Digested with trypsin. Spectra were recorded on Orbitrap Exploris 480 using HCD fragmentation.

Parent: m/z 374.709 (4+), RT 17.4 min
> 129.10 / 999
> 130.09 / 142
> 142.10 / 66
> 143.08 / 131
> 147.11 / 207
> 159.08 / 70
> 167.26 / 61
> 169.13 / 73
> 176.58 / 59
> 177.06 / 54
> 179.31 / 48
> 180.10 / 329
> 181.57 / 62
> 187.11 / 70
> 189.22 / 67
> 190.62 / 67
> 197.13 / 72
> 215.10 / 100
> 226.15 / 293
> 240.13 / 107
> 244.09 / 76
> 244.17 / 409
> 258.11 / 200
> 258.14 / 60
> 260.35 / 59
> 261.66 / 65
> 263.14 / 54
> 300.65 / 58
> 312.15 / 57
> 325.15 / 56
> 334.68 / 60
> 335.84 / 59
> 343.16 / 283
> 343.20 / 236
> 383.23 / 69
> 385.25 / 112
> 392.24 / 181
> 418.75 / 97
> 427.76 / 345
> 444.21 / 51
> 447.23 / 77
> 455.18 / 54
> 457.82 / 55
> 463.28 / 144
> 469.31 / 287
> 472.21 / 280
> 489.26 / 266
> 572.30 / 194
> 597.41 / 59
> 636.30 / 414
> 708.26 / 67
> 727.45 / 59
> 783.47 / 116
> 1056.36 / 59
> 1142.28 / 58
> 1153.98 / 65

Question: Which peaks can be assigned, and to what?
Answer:
- y1, 147.11
- y2, 244.17
- y4, 469.31
- y5, 597.41
- y7, 783.47
- y7^2+, 392.24
- y8^2+, 427.76
- y9^2+, 463.28
- b2, 215.10
- b3, 343.16
- b4, 472.21
- y1-H2O, 129.10
- y1-NH3, 130.09
- y2-H2O, 226.15
- y7-H2O^2+, 383.23
- y8-H2O^2+, 418.75
- b3-H2O, 325.15
- b4-NH3, 455.18
- a2, 187.11
- a4, 444.21
- int. AGE, 258.11

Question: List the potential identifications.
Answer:
1. VDQEVAAGEKPKPK [almost certain, 99%]

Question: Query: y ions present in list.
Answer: y1, y2, y4, y5, y7, y8 and y9.

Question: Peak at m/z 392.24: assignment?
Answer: m/z 392.24 is y7^2+: the last 7 residues (GEKPKPK), charge 2+.

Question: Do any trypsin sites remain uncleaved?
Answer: There are none.

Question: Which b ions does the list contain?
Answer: b2, b3 and b4.